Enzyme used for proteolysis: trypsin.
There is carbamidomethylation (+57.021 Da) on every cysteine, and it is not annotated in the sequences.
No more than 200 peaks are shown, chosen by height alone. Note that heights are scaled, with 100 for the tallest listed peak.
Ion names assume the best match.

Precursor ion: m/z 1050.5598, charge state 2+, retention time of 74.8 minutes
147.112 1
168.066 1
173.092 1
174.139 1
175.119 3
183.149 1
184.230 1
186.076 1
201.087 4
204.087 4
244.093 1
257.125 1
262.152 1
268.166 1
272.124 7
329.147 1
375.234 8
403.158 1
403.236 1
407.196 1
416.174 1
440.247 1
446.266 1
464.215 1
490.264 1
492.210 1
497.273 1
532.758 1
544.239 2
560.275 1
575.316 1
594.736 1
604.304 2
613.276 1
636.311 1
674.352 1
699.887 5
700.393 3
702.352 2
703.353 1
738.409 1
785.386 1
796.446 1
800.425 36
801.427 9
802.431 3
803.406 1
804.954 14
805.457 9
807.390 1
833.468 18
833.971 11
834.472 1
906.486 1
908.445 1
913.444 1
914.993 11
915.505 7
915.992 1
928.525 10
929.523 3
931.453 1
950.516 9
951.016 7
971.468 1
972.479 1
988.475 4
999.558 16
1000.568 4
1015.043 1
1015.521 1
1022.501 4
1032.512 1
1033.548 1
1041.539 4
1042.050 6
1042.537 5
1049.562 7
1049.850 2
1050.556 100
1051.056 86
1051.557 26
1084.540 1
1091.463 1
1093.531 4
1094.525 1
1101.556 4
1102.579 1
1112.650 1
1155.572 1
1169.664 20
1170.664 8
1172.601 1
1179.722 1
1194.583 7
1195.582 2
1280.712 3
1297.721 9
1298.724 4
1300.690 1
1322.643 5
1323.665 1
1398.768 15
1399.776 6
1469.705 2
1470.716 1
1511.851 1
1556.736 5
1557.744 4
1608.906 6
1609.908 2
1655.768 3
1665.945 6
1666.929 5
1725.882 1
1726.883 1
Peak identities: no assignments
ID: no reliable match
Neutral mass: 2099.105 Da